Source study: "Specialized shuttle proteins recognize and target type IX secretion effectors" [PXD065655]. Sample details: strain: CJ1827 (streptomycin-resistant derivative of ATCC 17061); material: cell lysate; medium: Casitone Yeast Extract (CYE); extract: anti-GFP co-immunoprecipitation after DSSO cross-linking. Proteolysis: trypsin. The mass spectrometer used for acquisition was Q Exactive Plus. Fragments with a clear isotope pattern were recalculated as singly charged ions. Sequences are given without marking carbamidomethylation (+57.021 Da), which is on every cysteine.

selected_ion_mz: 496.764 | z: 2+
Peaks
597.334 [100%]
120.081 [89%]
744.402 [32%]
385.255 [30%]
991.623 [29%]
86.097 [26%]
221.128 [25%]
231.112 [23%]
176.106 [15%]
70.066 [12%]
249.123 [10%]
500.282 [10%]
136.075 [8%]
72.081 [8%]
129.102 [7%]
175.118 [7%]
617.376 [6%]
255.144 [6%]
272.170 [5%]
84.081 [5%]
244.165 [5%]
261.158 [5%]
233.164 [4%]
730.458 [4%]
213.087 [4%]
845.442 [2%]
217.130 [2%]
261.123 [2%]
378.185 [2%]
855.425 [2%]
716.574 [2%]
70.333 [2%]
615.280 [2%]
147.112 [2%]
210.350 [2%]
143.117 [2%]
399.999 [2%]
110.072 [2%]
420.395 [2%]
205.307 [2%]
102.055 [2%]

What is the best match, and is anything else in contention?
FTFPDIPR [0.99]

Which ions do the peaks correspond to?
{"Imm-P": 70.066, "Imm-L/I": 86.097, "Imm-F": 120.081, "y1": 175.118, "internal PD": 213.087, "a2": 221.128, "b2-H2O": 231.112, "b2": 249.123, "y2-NH3": 255.144, "y2": 272.170, "y3": 385.255, "y4": 500.282, "y5": 597.334, "y6": 744.402, "y7": 845.442}